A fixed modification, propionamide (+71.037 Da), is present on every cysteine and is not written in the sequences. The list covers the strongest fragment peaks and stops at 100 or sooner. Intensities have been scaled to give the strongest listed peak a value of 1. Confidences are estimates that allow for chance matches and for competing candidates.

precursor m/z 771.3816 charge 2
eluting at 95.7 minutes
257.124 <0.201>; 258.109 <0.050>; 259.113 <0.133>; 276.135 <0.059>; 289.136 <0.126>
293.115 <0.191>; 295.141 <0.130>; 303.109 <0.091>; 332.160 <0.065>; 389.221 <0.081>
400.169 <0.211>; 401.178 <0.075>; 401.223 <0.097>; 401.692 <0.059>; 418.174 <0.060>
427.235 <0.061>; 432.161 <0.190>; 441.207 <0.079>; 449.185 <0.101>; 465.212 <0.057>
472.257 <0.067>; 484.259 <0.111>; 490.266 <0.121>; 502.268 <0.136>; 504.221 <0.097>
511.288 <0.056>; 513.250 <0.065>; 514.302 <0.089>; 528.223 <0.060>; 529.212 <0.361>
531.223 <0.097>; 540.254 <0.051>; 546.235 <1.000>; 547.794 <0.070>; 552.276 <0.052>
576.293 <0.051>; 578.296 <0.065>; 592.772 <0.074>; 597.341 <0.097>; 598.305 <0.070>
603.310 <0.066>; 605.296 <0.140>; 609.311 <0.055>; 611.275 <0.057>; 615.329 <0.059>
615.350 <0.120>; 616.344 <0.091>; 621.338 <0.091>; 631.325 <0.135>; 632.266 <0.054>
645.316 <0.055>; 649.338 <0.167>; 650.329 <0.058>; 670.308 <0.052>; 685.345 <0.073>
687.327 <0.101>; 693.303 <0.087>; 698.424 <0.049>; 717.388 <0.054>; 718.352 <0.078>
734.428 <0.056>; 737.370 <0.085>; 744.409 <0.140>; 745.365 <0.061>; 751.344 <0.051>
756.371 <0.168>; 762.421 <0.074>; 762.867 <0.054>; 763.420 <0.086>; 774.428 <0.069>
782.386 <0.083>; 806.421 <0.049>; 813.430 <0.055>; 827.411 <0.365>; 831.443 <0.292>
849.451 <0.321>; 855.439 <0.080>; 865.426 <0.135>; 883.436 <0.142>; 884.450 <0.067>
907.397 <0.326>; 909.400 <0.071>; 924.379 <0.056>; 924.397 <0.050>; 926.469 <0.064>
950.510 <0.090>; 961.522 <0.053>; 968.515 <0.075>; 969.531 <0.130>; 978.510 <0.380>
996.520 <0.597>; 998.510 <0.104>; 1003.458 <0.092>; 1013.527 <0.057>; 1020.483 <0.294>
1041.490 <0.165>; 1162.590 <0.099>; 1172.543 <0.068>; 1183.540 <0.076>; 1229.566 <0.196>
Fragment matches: y2-H2O at 257.124; y2-NH3 at 258.109; internal SFP at 332.160; internal PCQ at 400.169; y3 at 449.185; internal PVGFT at 502.268; b5 at 514.302; y4-H2O at 528.223; y4-NH3 at 529.212; y4 at 546.235; b6-H2O at 597.341; b6 at 615.350; internal PVGFTF at 649.338; y5 at 693.303; a7 at 734.428; b7-H2O at 744.409; b7 at 762.421; precursor-NH3(2+) at 762.867; b8-H2O at 831.443; b8 at 849.451; y7-H2O at 909.400; b9-H2O at 978.510; b9 at 996.520
What it could be: {"LPVGFTFSFPCQQ": "99%"}
Chemical formula: C73H104N16O19S | Theoretical neutral mass: 1540.7384 Da | Bond coverage: 6 of 12 | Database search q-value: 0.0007 | Protein match: Hexokinase-1 (HK1, P19367) | Protein's organism: Homo sapiens | Specificity: one end was not made by the enzyme | Stretches of unproven order: L1-F5, C11-Q13

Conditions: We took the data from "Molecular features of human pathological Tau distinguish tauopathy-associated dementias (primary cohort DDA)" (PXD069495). The specimen is from Homo sapiens. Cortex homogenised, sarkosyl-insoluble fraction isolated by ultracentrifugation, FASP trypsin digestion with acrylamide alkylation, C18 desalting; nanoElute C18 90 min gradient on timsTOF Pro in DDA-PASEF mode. Sample details: material: cerebral cortex; clinical group: Alzheimer disease; extract: sarkosyl-insoluble fraction. Digestion of the proteins employed trypsin. Recorded on timsTOF Pro.